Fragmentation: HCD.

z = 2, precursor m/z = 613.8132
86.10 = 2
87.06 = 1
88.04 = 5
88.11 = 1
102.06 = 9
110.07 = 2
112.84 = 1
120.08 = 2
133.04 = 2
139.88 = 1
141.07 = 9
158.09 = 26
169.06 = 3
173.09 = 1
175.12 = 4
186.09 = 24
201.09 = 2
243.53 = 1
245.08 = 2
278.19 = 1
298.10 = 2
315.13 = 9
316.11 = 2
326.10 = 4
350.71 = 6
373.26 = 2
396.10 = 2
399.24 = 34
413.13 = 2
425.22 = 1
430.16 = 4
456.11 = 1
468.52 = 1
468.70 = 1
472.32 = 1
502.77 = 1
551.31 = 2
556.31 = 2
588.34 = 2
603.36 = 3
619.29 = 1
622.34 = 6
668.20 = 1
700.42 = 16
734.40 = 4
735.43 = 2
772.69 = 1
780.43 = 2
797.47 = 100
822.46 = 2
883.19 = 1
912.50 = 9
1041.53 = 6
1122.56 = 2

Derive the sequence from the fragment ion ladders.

The precursor sits at m/z 613.8132 with charge 2+, so the neutral mass is 1225.612 Da.

y series (read from the C-terminus; start 19.018, water plus a proton):
y1 175.12: +156.10 = R
y3 373.26: +198.14 = possibly V + V
y4 472.32: +99.06 = V
y5 603.36: +131.04 = M
y6 700.42: +97.06 = P
y7 797.47: +97.05 = P
y8 912.50: +115.03 = D
y9 1041.53: +129.03 = E
The gap from the last y ion to the whole peptide (MH+) is 185.09, which corresponds to a gap that could be A + N, or G + Q

b ladder from the N-terminus, baseline proton = 1.007:
b2 186.09: +185.08 = a gap that could be A + N, or G + Q
b3 315.13: +129.04 = E
b4 430.16: +115.03 = D

These steps get as far as [gap 185.08]EDPPMV[gap 198.14]R, leaving the gaps open.

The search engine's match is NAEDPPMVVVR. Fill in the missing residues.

185.08: NA, 185.080 by calculation
198.14: VV, 198.137 by calculation
Total: 1225.613 Da calculated, 1225.612 Da from the precursor.

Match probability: 0.99
Labelled peaks:
* 87.06 = a1
* 88.04 = imm(D)
* 102.06 = imm(E)
* 158.09 = a2
* 169.06 = b2-NH3
* 173.09 = internal AE-CO
* 175.12 = y1
* 186.09 = b2
* 201.09 = internal AE
* 245.08 = internal ED
* 298.10 = b3-NH3
* 315.13 = b3
* 316.11 = internal AED
* 350.71 = y6^2
* 373.26 = y3
* 399.24 = y7^2
* 413.13 = b4-NH3
* 425.22 = internal PPMV
* 430.16 = b4
* 472.32 = y4
* 603.36 = y5
* 700.42 = y6
* 780.43 = y7-NH3
* 797.47 = y7
* 912.50 = y8
* 1041.53 = y9